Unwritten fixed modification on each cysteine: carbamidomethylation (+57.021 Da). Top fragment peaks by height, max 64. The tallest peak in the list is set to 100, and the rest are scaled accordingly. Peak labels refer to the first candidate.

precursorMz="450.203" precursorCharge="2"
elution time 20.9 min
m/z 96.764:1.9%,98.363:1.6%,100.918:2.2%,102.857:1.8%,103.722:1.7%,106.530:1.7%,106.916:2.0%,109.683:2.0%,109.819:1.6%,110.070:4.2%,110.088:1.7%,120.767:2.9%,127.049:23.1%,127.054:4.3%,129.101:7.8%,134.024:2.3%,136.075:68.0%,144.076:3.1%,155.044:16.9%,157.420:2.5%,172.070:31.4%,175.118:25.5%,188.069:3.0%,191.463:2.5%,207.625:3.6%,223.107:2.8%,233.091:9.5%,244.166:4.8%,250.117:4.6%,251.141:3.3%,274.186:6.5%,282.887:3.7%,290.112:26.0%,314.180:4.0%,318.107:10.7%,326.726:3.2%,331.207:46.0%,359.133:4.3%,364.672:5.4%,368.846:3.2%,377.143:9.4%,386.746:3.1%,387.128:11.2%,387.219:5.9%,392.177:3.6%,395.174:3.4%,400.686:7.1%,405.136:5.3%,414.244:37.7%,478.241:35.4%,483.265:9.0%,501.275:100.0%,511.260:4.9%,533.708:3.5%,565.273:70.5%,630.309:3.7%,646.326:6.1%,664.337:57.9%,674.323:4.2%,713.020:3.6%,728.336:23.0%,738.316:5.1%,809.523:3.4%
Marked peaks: y5-64 501.275 | y5 565.273 | Y immonium 136.075 | y6-64 664.337 | y3 331.207 | y4-64 414.244 | y4 478.241 | b2 172.070 | y1 175.118 | y6 728.336 | b2-17 155.044 | b3-17 318.107 | y2 274.186 | y6^2 364.672 | b4-17 405.136 | y3-17 314.180 | a2 144.076
First choice: GNYSM(ox)GVR (0.99)
Molecular formula: C36H58N12O13S | Calculated monoisotopic mass: 898.3967 Da | Explained intensity: 71% | Bonds covered: 6 of 7

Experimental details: Cleaved with trypsin. Instrument: Orbitrap Fusion Lumos (fragmentation by HCD).